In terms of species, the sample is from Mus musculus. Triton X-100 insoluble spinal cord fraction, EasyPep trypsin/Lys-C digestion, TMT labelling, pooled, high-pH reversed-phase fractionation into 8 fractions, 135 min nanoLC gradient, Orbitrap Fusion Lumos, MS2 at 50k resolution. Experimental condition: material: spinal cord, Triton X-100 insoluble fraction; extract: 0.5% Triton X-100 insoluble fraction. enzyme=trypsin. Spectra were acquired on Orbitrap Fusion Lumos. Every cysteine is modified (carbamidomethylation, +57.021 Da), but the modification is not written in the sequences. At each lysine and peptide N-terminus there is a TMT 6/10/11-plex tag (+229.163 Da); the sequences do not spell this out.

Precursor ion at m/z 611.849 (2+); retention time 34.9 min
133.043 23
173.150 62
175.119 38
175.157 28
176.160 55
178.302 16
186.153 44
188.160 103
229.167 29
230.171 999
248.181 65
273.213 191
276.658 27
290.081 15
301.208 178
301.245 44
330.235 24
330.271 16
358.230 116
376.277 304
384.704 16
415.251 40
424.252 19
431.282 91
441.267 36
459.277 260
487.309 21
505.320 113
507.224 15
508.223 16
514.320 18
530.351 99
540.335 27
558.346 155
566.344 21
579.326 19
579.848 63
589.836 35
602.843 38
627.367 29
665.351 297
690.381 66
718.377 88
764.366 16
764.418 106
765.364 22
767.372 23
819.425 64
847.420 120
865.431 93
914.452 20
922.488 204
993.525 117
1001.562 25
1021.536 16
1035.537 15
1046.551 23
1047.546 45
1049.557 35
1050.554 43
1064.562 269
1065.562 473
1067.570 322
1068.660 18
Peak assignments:
mz,ion
133.043,Imm-C(cam)
230.171,cleaved tag
273.213,a1
301.208,b1
330.235,a2
358.230,b2
376.277,y1
431.282,a3
441.267,b3-H2O
459.277,b3
487.309,y2-H2O
505.320,y2
530.351,a4
540.335,b4-H2O
558.346,b4
602.843,precursor-H2O²⁺
665.351,y3
690.381,a5
718.377,b5
764.418,y4
819.425,a6
847.420,b6
922.488,y6
Top candidate: AGTVCEK (99%)
Molecular formula: C46[13C]8H93N11[15N]2O16S; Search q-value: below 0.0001; Organism: Mus musculus; Neutral mass: 1221.683 Da; Order taken from the database: none